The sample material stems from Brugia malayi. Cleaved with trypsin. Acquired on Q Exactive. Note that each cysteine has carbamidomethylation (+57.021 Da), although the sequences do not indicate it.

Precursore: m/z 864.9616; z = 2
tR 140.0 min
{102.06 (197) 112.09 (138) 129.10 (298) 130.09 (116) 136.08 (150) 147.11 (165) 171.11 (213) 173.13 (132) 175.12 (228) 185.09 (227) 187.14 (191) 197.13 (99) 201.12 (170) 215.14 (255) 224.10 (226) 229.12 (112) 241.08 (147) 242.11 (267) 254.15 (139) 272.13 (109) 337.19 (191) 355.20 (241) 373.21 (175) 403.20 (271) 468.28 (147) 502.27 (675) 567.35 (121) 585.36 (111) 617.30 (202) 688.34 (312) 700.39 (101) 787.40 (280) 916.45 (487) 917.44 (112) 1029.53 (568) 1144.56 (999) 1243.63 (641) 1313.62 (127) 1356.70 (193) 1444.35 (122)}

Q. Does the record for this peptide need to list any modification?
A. No, nothing to report.

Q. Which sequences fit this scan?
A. IGTTLVDIEVADVGGNR (near certain)

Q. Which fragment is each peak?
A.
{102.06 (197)[Imm-E] 112.09 (138)[Imm-R-NH3] 129.10 (298)[unknown] 130.09 (116)[unknown] 136.08 (150)[unknown] 147.11 (165)[unknown] 171.11 (213)[b2] 173.13 (132)[unknown] 175.12 (228)[y1] 185.09 (227)[unknown] 187.14 (191)[int(TL-CO)] 197.13 (99)[int(TL-H2O)] 201.12 (170)[int(DI-CO)] 215.14 (255)[int(TL)] 224.10 (226)[unknown] 229.12 (112)[int(DI)] 241.08 (147)[unknown] 242.11 (267)[unknown] 254.15 (139)[b3-H2O] 272.13 (109)[y2-NH3] 337.19 (191)[unknown] 355.20 (241)[b4-H2O] 373.21 (175)[b4] 403.20 (271)[y4] 468.28 (147)[b5-H2O] 502.27 (675)[y5] 567.35 (121)[b6-H2O] 585.36 (111)[b6] 617.30 (202)[y6] 688.34 (312)[y7] 700.39 (101)[b7] 787.40 (280)[y8] 916.45 (487)[y9] 917.44 (112)[unknown] 1029.53 (568)[y10] 1144.56 (999)[y11] 1243.63 (641)[y12] 1313.62 (127)[unknown] 1356.70 (193)[y13] 1444.35 (122)[unknown]}

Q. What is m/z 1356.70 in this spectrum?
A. m/z 1356.70: y13, the last 13 residues (LVDIEVADVGGNR), charge 1+.

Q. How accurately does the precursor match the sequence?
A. The calculated m/z equals 864.9600; accordingly, the error equals +1.9 ppm.